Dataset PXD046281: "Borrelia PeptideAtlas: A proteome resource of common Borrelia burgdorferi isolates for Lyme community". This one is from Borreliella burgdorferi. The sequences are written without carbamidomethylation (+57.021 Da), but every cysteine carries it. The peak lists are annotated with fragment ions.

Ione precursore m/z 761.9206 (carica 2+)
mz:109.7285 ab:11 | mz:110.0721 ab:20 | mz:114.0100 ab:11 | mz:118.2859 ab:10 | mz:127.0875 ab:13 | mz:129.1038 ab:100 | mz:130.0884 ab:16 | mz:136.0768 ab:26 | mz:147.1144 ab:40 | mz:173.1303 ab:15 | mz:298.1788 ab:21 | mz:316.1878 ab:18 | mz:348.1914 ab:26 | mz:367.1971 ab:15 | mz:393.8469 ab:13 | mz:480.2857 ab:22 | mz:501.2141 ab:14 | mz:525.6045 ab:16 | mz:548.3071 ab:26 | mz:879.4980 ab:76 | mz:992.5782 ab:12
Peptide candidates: none found